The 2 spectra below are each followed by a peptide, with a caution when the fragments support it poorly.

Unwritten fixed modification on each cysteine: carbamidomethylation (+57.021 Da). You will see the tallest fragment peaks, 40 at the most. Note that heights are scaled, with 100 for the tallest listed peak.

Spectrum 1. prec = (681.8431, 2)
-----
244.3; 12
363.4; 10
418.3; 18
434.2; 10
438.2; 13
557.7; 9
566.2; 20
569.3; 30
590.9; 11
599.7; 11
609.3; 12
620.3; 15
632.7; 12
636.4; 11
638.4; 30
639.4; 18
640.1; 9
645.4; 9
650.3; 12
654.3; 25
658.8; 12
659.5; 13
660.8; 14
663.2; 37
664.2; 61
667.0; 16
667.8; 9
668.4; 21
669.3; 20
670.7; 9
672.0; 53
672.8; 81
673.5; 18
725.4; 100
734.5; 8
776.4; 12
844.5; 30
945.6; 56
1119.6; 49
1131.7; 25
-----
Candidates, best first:
1. CAWTLGVMGHPK(+6.02) (50%)
Assignments: b3 (418.3); p-H2O 2+ (672.8); y8 (844.5); y9 (945.6); y10 (1131.7)

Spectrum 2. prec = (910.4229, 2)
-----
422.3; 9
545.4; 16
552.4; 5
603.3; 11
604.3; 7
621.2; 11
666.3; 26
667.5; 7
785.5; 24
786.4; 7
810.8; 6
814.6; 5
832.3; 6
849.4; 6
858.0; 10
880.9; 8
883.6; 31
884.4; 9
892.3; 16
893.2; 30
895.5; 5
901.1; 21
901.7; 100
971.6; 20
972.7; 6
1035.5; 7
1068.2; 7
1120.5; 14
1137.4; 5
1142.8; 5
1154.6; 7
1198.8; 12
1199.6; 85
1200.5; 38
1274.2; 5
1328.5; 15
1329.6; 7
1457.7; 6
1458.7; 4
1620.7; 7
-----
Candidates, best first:
1. QAYEEPMWLNFNGSK(+6.02) (90%)
Calculated mass: 1818.8342 Da
Error: -1.6 ppm
Share of listed intensity explained: 60%
From protein: Tricalbin-3 (TCB3, Q03640)
Taxon: Saccharomyces cerevisiae
Assignments: b5-H2O (603.3); b5 (621.2); y7 (785.5); y7 M+1 (786.4); y13 2+ (810.8); b7-NH3 (832.3); b7 (849.4); p-H2O 2+ (901.7); y8 (971.6); y8 M+1 (972.7); b8 (1035.5); a9 (1120.5); y10 (1199.6); y10 M+1 (1200.5); y11 (1328.5); y11 M+1 (1329.6); y12 (1457.7); y12 M+1 (1458.7); y13 (1620.7)

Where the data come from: The sample was prepared from Saccharomyces cerevisiae. Protease used: trypsin. Mass spectrometer used: LTQ Orbitrap. Fragment masses are of low resolution, good to about 0.5 m/z.